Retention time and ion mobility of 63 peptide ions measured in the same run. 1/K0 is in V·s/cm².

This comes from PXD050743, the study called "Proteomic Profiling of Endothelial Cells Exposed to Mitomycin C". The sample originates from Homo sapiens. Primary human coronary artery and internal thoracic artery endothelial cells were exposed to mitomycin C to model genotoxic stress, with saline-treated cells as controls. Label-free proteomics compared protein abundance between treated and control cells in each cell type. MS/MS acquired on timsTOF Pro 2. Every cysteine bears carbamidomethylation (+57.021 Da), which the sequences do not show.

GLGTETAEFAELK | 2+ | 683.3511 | 33.8 min | 0.967
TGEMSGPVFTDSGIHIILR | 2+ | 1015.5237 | 50.6 min | 1.185
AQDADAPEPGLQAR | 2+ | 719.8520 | 13.2 min | 0.986
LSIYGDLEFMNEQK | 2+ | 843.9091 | 49.8 min | 1.061
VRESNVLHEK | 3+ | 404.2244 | 6.9 min | 0.714
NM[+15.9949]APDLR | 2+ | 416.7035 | 20.6 min | 0.760
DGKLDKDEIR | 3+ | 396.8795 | 7.7 min | 0.715
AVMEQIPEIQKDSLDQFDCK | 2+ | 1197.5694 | 40.9 min | 1.281
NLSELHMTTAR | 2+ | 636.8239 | 17.1 min | 0.943
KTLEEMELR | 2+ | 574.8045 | 16.8 min | 0.904
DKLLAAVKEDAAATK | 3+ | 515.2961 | 19.4 min | 0.842
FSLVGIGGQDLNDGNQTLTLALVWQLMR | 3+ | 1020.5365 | 64.1 min | 1.182
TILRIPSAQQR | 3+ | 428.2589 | 13.9 min | 0.746
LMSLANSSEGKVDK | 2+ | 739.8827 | 15.0 min | 1.038
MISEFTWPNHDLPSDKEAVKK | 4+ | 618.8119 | 31.2 min | 0.870
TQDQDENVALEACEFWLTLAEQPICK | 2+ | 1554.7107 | 62.6 min | 1.447
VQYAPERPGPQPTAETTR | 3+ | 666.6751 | 13.1 min | 0.860
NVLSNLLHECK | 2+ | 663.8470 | 35.7 min | 1.016
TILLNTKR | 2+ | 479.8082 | 13.2 min | 0.856
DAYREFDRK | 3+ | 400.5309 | 8.7 min | 0.684
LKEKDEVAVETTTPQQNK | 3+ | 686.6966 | 10.0 min | 0.885
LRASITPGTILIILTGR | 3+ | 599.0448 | 61.5 min | 0.909
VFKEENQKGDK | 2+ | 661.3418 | 5.4 min | 0.920
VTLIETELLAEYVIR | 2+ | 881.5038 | 61.4 min | 1.196
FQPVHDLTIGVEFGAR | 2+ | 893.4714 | 45.1 min | 1.085
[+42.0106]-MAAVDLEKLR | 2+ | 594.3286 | 33.4 min | 0.907
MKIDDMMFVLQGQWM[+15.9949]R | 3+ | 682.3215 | 56.4 min | 0.839
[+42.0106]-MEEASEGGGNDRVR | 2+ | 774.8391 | 11.7 min | 1.017
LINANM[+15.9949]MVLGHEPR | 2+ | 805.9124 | 27.2 min | 1.109
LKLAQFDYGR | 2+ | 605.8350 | 26.7 min | 0.926
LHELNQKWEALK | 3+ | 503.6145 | 19.2 min | 0.830
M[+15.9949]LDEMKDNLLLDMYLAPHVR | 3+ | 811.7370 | 54.4 min | 1.040
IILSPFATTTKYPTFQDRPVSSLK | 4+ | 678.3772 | 46.0 min | 0.946
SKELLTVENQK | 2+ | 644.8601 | 12.9 min | 0.921
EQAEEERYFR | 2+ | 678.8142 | 12.0 min | 0.975
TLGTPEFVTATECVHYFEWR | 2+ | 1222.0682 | 53.5 min | 1.380
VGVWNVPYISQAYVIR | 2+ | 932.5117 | 57.1 min | 1.141
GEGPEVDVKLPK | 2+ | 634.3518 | 22.8 min | 0.924
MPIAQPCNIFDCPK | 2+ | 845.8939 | 40.1 min | 1.093
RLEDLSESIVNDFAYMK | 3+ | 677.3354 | 54.8 min | 0.946
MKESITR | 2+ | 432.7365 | 6.9 min | 0.785
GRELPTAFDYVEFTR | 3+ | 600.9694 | 44.5 min | 0.892
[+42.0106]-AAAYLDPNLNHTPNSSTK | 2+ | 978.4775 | 32.4 min | 1.146
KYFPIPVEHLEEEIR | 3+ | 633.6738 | 42.6 min | 0.886
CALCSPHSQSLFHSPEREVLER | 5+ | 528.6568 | 24.7 min | 0.861
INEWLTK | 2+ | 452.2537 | 21.0 min | 0.785
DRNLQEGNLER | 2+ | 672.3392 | 9.6 min | 0.910
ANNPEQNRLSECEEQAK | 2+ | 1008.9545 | 9.5 min | 1.114
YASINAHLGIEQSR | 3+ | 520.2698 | 22.6 min | 0.811
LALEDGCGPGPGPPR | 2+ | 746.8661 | 21.9 min | 0.985
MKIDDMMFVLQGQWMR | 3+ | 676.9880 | 60.0 min | 0.845
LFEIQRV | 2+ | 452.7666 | 32.2 min | 0.785
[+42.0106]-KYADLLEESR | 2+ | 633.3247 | 25.2 min | 0.928
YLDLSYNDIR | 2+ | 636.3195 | 34.2 min | 0.959
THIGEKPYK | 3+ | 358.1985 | 5.9 min | 0.715
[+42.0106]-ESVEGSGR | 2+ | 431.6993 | 7.4 min | 0.772
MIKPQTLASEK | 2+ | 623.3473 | 14.4 min | 0.941
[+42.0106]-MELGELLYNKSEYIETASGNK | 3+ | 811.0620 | 58.7 min | 1.027
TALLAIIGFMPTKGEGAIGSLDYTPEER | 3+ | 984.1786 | 60.8 min | 1.232
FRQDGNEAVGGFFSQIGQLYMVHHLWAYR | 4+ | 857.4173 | 59.9 min | 1.042
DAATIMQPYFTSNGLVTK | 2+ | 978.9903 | 48.8 min | 1.141
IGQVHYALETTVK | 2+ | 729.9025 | 21.9 min | 1.005
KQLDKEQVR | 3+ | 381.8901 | 5.7 min | 0.729